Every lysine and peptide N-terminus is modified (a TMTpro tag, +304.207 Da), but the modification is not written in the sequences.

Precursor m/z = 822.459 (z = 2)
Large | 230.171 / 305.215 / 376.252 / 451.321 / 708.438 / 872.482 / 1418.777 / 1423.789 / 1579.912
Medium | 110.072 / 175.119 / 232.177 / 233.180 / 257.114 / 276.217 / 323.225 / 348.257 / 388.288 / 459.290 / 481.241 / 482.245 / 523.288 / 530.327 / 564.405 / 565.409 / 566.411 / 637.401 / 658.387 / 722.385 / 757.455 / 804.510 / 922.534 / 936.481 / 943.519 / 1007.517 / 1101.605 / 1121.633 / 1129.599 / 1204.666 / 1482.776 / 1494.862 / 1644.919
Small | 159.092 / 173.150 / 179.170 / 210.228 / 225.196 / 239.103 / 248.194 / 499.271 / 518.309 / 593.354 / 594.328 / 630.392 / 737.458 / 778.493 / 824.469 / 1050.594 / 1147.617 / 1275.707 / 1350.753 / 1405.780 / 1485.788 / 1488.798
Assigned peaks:
m/z 451.321: y1
m/z 637.401: y2
m/z 708.438: y3
m/z 922.534: y5
m/z 1050.594: y6
m/z 1121.633: y7
m/z 376.252: b1
m/z 523.288: b2
m/z 594.328: b3
m/z 722.385: b4
m/z 936.481: b6
m/z 1007.517: b7
m/z 1204.666: y8-CH4SO
m/z 459.290: b2-CH4SO
m/z 530.327: b3-CH4SO
m/z 658.387: b4-CH4SO
m/z 757.455: b5-CH4SO
m/z 872.482: b6-CH4SO
m/z 943.519: b7-CH4SO
m/z 1129.599: b8-CH4SO
m/z 348.257: a1
m/z 159.092: imm. W
m/z 305.215: intact tag
Sequence: AM[+15.9949]AQVDAWK - 99%
Molecular formula: C61[13C]14H120N14[15N]4O20S
Calculated monoisotopic mass: 1642.8998 Da
Cleavages seen: 7 of 8
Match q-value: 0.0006
Precursor neutral mass: 1642.903 Da
Peptide ends: one end was not made by the enzyme
Residues whose order the peaks leave open: V5-D6

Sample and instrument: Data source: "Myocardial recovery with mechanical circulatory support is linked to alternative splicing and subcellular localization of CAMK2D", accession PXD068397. Source organism: Homo sapiens. Protease for the digest: trypsin. Measurements were performed with Q Exactive HF-X as the instrument. Fragment m/z values are singly charged equivalents where a charge could be assigned, and as recorded otherwise.